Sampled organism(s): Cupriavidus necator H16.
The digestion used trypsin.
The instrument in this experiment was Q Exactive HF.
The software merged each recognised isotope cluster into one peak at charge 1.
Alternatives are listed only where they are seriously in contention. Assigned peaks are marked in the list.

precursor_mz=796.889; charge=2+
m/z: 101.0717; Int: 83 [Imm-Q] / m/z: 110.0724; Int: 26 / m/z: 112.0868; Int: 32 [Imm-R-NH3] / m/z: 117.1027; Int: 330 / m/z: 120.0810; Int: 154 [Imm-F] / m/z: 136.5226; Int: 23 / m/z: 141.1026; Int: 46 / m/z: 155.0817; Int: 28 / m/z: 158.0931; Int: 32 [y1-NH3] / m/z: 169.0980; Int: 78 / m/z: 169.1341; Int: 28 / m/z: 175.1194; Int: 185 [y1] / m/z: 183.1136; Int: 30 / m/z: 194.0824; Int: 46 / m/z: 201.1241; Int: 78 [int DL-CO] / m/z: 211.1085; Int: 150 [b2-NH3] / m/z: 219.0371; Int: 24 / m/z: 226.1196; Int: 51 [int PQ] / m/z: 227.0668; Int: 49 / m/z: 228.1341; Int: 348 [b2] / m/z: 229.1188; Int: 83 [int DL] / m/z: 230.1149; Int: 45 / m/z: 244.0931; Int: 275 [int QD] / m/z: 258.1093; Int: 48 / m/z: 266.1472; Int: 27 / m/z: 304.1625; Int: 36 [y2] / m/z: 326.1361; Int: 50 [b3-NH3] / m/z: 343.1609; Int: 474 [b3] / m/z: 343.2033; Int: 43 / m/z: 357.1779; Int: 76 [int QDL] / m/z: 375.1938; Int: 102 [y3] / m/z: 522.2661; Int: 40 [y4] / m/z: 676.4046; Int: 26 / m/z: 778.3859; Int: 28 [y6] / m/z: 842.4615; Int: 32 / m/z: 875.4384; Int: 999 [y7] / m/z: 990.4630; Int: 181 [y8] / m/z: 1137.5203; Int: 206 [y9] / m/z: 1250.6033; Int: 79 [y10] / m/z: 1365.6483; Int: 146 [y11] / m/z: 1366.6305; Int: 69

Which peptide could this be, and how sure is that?
1. VQDLFDPQQFAER (99%)

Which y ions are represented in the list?
y1, y2, y3, y4, y6, y7, y8, y9, y10 and y11.

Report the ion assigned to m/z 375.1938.
Ion y3 is the peak at m/z 375.1938: the last 3 residues (AER), charge 1+.